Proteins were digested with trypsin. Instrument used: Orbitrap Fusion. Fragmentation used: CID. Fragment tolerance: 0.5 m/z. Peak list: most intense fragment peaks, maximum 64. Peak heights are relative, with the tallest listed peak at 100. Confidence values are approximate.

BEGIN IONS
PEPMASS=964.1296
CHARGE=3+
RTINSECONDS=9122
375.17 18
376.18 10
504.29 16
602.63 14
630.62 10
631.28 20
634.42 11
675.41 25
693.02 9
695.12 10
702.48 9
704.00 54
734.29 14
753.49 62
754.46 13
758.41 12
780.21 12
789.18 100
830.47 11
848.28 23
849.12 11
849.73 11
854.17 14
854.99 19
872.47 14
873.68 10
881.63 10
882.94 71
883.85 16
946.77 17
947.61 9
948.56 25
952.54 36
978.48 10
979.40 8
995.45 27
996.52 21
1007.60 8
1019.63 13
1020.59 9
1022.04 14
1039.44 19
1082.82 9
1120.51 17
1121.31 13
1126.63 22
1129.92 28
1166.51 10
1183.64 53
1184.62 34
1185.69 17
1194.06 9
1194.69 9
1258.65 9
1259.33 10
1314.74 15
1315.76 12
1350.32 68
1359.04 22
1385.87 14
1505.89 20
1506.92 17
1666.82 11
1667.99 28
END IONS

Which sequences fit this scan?
1. (tmt)-WEVNNFTTGAGVAMGMFNTEESIR (near certain)

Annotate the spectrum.
- 375.17: y3
- 504.29: y4
- 704.00: b11 2+
- 734.29: y6
- 753.49: b12 2+
- 758.41: b4
- 789.18: b13 2+
- 830.47: y7-H2O
- 848.28: y7
- 849.12: y7 iso1
- 872.47: b5
- 882.94: b15 2+
- 948.56: b16 2+
- 978.48: y8-NH3
- 979.40: y8-NH3 iso1
- 995.45: y8
- 996.52: y8 iso1
- 1019.63: b6
- 1020.59: b6 iso1
- 1022.04: b17 2+
- 1120.51: b7
- 1126.63: y9
- 1129.92: b19 2+
- 1166.51: y10-NH3
- 1183.64: y10
- 1184.62: y10 iso1
- 1194.06: b20 2+
- 1258.65: b21 2+
- 1314.74: y11
- 1315.76: y11 iso1
- 1359.04: b23 2+
- 1505.89: b12
- 1506.92: b12 iso1

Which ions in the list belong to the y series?
y3, y4, y6, y7, y8, y9, y10 and y11.

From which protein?
Isocitrate dehydrogenase [NADP] (PAPYR_1538, A0ABQ8USP9), residues 168 to 191.

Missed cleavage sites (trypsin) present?
Count: 0.